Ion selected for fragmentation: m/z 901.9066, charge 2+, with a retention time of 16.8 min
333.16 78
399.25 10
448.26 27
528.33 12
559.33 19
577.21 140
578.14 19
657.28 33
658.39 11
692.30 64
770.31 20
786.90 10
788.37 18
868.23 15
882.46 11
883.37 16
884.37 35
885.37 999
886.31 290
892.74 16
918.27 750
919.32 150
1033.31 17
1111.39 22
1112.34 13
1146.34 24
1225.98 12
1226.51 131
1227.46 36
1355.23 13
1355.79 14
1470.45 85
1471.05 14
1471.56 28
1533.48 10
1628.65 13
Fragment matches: y3 +SAR (333.16), y4 +D (448.26), y5 +E (577.21), y6 +D (692.30), y8 +PE (918.27), y10 +LD (1146.34), b5 (657.28), b7 +LD (885.37), b9 +PE (1111.39), b10 +D (1226.51), b12 +ED (1470.45), b14 +SA (1628.65), y5 M+1 (578.14), b5 M+1 (658.39), b7 M+1 (886.31), y8 M+1 (919.32), b9 M+1 (1112.34), b10 M+1 (1227.46)
Assignment: LREEELDPEDEDSAR
Confidence: confident
Modifications: none | Precursor mass error: +1.1 ppm | Protein: DUF2150 family protein (VNG_1611C, Q9HPJ2) | Measured neutral mass: 1801.799 Da | Order not fixed by the main ion series: L1-E5, L6-D7, P8-E9, S13-A14

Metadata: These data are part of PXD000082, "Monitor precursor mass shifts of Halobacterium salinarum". Species in the dataset: Halobacterium salinarum and Homo sapiens. Proteolytic enzyme: trypsin. Precursors were fragmented using CID; instrument: LTQ Orbitrap. Expect fragment mass errors of up to 0.5 m/z.